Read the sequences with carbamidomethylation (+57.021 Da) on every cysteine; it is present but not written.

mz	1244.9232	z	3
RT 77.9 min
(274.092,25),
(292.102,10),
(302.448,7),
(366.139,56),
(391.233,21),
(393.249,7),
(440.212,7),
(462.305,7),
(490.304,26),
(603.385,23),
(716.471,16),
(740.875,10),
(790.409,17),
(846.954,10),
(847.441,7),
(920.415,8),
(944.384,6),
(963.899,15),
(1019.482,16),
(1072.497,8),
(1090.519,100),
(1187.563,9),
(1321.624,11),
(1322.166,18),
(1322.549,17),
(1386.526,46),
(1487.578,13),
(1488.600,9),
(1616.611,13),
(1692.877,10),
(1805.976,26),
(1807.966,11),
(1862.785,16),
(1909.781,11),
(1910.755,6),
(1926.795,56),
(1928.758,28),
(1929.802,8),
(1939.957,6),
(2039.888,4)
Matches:
* KCSGTEASVVAPPPVVLLPDVETPSEEDCM[Oxidation]FGNGK (0.90)
Modifications: oxidation on M30 | Precursor error: +2.9 ppm | Matched intensity: 55% | Backbone bonds with an ion: 11 of 34 | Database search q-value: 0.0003 | Protein match: Plasminogen (PLG, P00747) | Neutral mass: 3731.748 Da
Ions assigned: 1386.53 -> y12+, 1487.58 -> y13+ +T, 1616.61 -> y14+ +E, 920.42 -> b9+, 1019.48 -> b10+ +V, 1090.52 -> b11+ +A, 1187.56 -> b12+ +P, 740.88 -> b15++ +PPV, 790.41 -> b16++ +V, 1692.88 -> b17+ +L, 846.95 -> b17++, 1805.98 -> b18+ +L, 1909.78 -> y17-H2O+, 1910.76 -> y17-NH3+, 1072.50 -> b11-H2O+, 1322.17 -> b26-NH3++, 391.23 -> internal PPPV, 393.25 -> internal PPVV, 490.30 -> internal PPPVV, 603.39 -> internal PPPVVL

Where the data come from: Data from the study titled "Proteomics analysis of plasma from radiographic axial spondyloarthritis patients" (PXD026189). Sample species: Homo sapiens. Experimental condition: material: depleted plasma; treatment: adalimumab; clinical group: axial spondyloarthritis, non-responder. The enzyme used for digestion was trypsin. The data come from Q Exactive HF.